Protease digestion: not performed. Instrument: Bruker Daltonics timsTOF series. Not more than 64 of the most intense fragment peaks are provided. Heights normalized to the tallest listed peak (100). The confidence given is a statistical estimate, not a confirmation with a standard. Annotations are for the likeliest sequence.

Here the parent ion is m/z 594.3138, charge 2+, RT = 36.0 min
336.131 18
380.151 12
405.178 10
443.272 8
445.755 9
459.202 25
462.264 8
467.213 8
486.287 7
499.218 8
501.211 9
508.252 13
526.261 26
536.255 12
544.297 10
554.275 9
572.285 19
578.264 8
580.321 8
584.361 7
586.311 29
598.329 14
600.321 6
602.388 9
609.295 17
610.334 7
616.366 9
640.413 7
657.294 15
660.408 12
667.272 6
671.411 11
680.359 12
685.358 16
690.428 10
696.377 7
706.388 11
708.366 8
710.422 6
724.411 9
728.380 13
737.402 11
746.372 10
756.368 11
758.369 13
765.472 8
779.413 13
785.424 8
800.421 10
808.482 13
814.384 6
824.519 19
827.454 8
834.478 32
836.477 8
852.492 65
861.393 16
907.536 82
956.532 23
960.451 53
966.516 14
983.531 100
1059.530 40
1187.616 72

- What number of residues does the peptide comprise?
  The peptide is 9 residues long.

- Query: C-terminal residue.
  W, that is, tryptophan.

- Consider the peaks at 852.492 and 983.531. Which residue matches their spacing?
  The gap is 131.039, which matches methionine (M), residue mass 131.040.

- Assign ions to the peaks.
  y2 at 336.131 | y6 at 861.393 | y7 at 960.451 | y8 at 1059.530 | b5 at 602.388 | b7 at 852.492 | b8 at 983.531 | b6-H2O at 671.411 | b7-H2O at 834.478 | b8-NH3 at 966.516 | prec at 1187.616 | int(VKFS) at 462.264 | int(KFSY) at 526.261

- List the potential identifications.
  KVVKFSYMW (confidence 99%)

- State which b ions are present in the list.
  b5, b7 and b8.

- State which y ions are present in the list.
  y2, y6, y7 and y8.

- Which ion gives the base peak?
  The identity of the m/z 983.531 peak is b8: the first 8 residues (KVVKFSYM), charge 1+.

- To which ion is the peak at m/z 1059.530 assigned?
  That's y8 at m/z 1059.530, in other words the last 8 residues (VVKFSYMW), charge 1+.